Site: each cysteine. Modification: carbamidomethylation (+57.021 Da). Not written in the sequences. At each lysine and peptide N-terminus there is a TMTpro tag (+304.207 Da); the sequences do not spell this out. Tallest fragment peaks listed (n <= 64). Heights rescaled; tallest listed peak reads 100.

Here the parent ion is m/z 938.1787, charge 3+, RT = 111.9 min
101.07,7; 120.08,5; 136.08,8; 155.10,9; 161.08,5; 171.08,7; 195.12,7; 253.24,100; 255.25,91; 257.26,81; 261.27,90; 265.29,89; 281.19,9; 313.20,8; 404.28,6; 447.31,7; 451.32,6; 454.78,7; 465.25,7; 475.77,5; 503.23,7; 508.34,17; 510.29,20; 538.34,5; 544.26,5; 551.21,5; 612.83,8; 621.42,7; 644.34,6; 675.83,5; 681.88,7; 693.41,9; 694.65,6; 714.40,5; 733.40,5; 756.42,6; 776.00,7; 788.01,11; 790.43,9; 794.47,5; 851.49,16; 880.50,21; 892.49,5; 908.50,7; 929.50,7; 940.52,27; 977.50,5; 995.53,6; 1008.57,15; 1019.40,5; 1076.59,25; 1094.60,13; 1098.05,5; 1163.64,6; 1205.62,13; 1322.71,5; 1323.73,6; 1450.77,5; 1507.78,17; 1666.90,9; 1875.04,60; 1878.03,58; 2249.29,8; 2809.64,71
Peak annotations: y1 451.32, y2 508.34, y3 621.42, y11²⁺ 681.88, b4 693.41, y6 880.50, b7 908.50, b8 995.53, y7 1008.57, b9-H2O 1076.59, b9 1094.60, b10-H2O 1205.62, b11 1322.71, b12 1450.77, b13 1507.78
Possible sequences:
- STSLGTGSVEVQGPSLQSGDIGK, firm, 99%
Elemental formula: C107[13C]14H204N28[15N]4O43
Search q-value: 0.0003
Measured neutral mass: 2811.514 Da
Termini: one end was not made by the enzyme

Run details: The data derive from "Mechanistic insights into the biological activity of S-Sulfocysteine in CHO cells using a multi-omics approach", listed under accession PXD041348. The sample under study is from Cricetulus griseus. Sample conditions: run type: fraction series; strain: CHO-K1 GS; material: cells; extract: tryptic peptides, high pH reversed-phase fraction; fraction: fraction 3. The protease used was trypsin. Note that the instrument was timsTOF Pro.